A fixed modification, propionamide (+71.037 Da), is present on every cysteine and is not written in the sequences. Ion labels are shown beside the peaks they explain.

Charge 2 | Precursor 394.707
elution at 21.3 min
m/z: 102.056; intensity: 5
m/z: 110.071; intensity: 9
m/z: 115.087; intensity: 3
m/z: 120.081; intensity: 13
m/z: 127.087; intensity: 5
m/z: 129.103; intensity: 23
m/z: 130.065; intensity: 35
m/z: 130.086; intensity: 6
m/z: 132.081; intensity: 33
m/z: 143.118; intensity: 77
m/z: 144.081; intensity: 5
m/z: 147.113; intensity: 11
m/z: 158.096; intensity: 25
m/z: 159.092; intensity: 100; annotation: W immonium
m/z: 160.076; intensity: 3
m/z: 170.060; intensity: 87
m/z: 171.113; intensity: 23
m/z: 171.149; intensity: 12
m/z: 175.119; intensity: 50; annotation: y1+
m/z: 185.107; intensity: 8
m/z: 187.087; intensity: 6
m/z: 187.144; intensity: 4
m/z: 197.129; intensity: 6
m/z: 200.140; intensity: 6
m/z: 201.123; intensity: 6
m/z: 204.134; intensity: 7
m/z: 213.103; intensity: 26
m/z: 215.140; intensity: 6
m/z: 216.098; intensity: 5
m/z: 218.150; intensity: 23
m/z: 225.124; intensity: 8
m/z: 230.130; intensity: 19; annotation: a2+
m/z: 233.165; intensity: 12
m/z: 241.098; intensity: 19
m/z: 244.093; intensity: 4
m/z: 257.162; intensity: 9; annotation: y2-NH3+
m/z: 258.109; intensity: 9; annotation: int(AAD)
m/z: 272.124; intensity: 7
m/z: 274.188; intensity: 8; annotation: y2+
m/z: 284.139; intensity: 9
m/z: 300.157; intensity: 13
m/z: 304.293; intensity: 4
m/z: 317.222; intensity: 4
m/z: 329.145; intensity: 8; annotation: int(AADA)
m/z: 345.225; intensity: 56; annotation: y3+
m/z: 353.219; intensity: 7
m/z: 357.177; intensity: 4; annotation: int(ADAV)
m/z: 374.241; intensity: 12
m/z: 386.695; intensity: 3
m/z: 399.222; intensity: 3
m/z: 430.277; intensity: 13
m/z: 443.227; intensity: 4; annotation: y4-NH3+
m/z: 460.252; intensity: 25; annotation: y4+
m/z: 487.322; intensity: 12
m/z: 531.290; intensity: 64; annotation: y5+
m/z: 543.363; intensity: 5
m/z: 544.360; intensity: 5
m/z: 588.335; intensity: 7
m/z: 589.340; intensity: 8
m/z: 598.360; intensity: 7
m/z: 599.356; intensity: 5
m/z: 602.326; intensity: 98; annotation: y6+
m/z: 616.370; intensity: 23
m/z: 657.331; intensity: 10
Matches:
* WAADAVR (secure)
Modified residues: none
Monoisotopic mass: 787.3977 Da
Intensity explained: 40%
Bonds covered: 6 of 6
Measured neutral mass: 787.399 Da

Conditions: Enzyme used for proteolysis: trypsin. Data were collected on Q Exactive.